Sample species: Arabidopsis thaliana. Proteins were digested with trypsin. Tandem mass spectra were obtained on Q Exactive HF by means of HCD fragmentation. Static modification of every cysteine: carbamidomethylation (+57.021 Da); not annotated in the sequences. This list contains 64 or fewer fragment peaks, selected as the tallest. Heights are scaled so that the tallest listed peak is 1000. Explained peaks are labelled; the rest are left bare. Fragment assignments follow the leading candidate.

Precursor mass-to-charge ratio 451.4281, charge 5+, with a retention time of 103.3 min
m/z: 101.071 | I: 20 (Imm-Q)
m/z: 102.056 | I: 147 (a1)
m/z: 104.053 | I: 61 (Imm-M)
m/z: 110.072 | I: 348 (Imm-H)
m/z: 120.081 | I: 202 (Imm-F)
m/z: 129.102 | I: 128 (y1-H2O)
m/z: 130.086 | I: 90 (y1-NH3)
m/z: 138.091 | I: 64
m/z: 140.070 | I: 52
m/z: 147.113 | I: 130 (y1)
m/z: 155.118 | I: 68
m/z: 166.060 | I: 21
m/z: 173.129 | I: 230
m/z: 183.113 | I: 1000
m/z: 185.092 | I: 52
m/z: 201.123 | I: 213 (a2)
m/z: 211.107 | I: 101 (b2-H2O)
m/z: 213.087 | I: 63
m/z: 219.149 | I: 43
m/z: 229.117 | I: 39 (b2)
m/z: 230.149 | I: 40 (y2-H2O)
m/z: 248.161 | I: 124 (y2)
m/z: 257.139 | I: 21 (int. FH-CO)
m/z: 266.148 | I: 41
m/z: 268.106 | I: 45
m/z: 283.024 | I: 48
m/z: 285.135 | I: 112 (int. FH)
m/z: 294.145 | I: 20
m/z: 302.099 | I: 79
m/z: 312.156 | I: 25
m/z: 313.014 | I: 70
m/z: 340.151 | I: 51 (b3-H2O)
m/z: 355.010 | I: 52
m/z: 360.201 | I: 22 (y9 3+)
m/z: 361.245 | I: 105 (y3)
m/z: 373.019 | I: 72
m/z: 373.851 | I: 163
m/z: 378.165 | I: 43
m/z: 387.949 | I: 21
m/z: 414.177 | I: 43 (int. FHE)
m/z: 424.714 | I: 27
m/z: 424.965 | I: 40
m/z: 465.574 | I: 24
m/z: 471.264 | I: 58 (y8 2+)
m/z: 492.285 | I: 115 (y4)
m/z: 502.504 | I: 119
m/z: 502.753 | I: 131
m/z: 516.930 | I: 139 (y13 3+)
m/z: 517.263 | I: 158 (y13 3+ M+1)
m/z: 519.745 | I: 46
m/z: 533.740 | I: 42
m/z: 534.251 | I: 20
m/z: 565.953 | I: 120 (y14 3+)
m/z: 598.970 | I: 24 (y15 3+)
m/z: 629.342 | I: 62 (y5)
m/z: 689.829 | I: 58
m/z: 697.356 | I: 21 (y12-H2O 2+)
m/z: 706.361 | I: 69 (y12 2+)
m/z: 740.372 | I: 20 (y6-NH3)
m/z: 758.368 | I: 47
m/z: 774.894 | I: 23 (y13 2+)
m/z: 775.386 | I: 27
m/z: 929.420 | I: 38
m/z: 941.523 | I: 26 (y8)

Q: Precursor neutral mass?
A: M = (m/z − 1.00728) × 5 = 2252.104 Da.

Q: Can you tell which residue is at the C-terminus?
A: Lysine [K].

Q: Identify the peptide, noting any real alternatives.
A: EVETVFHEFGHALQHMLTK - confident, 99%

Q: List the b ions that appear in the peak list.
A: b2.

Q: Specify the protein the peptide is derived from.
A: Probable cytosolic oligopeptidase A (CYOP, Q949P2), residues 477 to 495 (other genes whose proteins hold it: 5).

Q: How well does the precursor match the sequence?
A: Error in ppm: -0.3 (calculated m/z 451.4282).